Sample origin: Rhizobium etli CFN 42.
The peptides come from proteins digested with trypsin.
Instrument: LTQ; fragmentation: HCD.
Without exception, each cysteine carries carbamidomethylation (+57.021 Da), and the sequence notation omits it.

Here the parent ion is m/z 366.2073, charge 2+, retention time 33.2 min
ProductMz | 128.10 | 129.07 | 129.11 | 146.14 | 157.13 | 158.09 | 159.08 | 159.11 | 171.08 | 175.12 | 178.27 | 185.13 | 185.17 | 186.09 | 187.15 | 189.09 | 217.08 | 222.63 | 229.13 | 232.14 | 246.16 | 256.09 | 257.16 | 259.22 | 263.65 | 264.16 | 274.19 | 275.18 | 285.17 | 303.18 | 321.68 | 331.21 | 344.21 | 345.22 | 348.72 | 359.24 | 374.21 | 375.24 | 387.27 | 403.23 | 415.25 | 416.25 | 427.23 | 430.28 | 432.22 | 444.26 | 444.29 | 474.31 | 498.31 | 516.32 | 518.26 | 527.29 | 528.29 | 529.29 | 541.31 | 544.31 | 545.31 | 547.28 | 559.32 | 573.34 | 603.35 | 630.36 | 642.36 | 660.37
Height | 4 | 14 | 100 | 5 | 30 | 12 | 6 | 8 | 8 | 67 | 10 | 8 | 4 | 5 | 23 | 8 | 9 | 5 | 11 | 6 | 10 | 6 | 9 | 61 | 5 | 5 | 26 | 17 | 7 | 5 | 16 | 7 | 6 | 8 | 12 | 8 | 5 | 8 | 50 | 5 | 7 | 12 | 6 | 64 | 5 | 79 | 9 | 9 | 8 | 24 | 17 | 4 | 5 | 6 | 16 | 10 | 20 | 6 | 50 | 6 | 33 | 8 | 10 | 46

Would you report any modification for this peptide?
None to report.

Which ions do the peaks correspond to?
y1 = 175.12 | y2 = 274.19 | y3 = 387.27 | y4 = 516.32 | y5 = 603.35 | y6 = 660.37 | b2 = 129.07 | y1-NH3 = 158.09 | y2-NH3 = 257.16 | y4-H2O = 498.31 | y6-H2O = 642.36 | y6-H2O++ = 321.68

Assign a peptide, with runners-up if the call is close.
* AGSELVR (prob. 0.99)

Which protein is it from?
4-hydroxy-3-methylbut-2-en-1-yl diphosphate synthase (flavodoxin) (ispG, Q2K333), residues 57 to 63.

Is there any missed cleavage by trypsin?
It has none.